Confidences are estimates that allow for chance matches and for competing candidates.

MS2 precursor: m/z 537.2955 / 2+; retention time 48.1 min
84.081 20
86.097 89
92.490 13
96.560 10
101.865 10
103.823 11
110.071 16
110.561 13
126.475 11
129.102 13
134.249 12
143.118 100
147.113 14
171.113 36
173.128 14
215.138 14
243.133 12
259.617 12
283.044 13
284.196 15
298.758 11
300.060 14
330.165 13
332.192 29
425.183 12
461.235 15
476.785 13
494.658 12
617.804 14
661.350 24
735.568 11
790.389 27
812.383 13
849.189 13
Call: AVLESLEGQK - secure
Modifications: none | Elemental formula: C46H80N12O17 | Monoisotopic mass: 1072.5764 Da | Precursor error: +0.0 ppm | Explained intensity: 63% | Bonds covered: 6 of 9 | Organism: Sparus aurata | Order taken from the database: A1-V2, S5-L6, G8-Q9
Fragment ions:
84.081 → immonium K-NH3
86.097 → immonium L/I
129.102 → y1-H2O
143.118 → a2
147.113 → y1
171.113 → b2
215.138 → internal LE-CO
243.133 → internal LE
284.196 → b3
330.165 → internal LES
332.192 → y3
461.235 → y4
661.350 → y6
790.389 → y7

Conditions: The sample originates from Sparus aurata. Recorded for this sample: material: liver; trial: overcrowding; time: 54 days. The proteins underwent trypsin digestion. The spectra were recorded on Q Exactive.